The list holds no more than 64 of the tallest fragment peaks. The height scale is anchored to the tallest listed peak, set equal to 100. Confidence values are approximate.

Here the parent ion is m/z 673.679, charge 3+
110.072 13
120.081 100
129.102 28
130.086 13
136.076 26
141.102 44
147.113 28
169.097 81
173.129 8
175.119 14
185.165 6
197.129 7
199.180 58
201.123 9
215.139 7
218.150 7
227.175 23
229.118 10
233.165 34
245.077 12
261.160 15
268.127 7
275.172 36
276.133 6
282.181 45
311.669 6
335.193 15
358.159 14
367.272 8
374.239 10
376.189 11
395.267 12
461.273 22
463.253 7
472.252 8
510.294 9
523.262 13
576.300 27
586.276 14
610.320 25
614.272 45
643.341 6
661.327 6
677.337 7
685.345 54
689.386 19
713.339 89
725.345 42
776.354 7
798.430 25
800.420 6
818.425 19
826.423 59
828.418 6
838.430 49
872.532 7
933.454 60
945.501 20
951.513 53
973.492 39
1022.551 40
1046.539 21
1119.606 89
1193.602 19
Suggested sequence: ERAPC[Carbamidomethyl]VIFIDEIDSVGAK
Chance of being right: 99%
Mods: carbamidomethylation on C5; Elemental formula: C88H143N23O29S; Explained intensity: 49%; Backbone bonds with an ion: 14 of 17; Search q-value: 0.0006; Neutral mass: 2018.015 Da; Stretches of unproven order: R2-C5
Assigned peaks: 147.113 y1, 218.150 y2, 275.172 y3, 374.239 y4, 461.273 y5, 576.300 y6, 689.386 y7, 818.425 y8, 933.454 y9, 1046.539 y10, 1193.602 y11, 945.501 y17++, 614.272 b5, 713.339 b6, 826.423 b7, 973.492 b8, 129.102 y1-H2O, 130.086 y1-NH3, 201.123 y2-NH3, 800.420 y8-H2O, 586.276 a5, 685.345 a6, 798.430 a7, 358.159 int(IDE), 376.189 int(FID), 120.081 Imm-F

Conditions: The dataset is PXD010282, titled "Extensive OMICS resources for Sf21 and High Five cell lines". Species in the dataset: Spodoptera frugiperda and Trichoplusia ni. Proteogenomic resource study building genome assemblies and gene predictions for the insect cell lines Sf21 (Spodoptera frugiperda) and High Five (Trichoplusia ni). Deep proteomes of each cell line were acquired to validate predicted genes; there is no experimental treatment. Conditions of this sample: strain: Sf21; material: cells; extract: tryptic peptides, high pH reversed-phase prefractionated; method: MaxQuant Andromeda peak list, HCD FTMS. Enzymatic digestion was performed using trypsin. Multiply charged fragments may be listed at their singly charged m/z, since the data were charge-deconvoluted.